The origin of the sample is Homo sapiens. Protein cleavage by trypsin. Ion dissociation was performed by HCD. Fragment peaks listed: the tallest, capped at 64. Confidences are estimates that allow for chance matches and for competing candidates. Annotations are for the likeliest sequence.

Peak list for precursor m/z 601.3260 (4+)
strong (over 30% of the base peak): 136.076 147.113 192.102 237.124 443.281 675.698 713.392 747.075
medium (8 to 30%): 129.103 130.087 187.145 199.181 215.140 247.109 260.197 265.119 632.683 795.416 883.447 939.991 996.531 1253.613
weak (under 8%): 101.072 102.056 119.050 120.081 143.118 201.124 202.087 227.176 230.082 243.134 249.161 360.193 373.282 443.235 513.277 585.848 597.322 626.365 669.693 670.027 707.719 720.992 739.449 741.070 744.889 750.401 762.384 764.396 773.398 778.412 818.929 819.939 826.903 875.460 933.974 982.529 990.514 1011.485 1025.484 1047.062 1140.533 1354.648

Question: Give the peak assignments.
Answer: y1+ 147.11 | y2+ 260.20 | y3+ 373.28 | y3++ 187.15 | y7++ 443.28 | y10++ 585.85 | y14++ 819.94 | y16+++ 632.68 | y17+++ 675.70 | y18+++ 713.39 | y19+++ 747.08 | b2+ 265.12 | b6+ 764.40 | y1-H2O+ 129.10 | y1-NH3+ 130.09 | b2-H2O+ 247.11 | b3-H2O+ 360.19 | a2+ 237.12 | internal-LL-CO 199.18 | internal-TL 215.14 | internal-LL 227.18 | internal-LE 243.13 | internal-VRQE 513.28 | immonium Q 101.07 | immonium E 102.06 | immonium Y 136.08

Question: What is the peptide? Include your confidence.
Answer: YTLETRPNQEGIDVRQELLK, 99%

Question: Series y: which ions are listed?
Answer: y1, y2, y3, y7, y10, y14, y16, y17, y18 and y19.

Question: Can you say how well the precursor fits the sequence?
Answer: Theory gives m/z 601.3223; the error is then +6.1 ppm.